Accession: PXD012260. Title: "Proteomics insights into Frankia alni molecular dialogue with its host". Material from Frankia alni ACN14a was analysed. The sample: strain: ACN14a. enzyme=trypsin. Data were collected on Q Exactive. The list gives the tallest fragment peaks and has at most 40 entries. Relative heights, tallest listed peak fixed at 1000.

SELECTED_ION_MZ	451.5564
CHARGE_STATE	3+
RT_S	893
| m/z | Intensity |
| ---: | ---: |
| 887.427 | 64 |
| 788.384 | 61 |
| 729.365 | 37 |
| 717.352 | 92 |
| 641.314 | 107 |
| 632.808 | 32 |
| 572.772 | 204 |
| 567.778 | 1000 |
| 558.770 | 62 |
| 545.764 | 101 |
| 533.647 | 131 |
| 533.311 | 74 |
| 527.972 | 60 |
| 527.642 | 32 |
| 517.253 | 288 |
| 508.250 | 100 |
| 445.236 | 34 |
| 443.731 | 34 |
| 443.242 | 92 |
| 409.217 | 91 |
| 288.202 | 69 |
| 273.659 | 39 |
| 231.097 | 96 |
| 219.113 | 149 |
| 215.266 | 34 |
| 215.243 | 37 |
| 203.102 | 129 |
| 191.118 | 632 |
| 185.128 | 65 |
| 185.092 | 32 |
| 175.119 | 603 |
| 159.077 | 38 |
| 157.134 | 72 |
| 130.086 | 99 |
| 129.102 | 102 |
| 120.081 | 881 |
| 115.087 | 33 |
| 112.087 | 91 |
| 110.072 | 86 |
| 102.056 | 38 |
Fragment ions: 175.119 y1 +R; 273.659 y4^2 +NTR; 409.217 y7^2 +AAE; 517.253 y9^2 +ES; 567.778 y10^2 +T; 641.314 y11^2 +F; 219.113 b2 +AF; 729.365 y6-NH3; 887.427 y8-NH3; 443.731 y8-H2O^2; 508.250 y9-H2O^2; 558.770 y10-H2O^2; 191.118 a2; 159.077 int SA; 203.102 int TE-CO; 231.097 int TE; 102.056 Imm-E; 112.087 Imm-R-NH3; 120.081 Imm-F
Suggested sequence: AFTESAAENTRR
Chance of being right: 99%
Next best: n/a
Chemical formula: C55H89N19O21 | Intensity explained: 74% | Bond coverage: 6 of 11 | Protein match: Anthranilate synthase component I (trpE, Q0RGU4) | Residues: 261-272 | Species: Frankia alni | Observed mass: 1351.647 Da | Residues the ladder does not order: E4-S5, A6-E8, N9-R11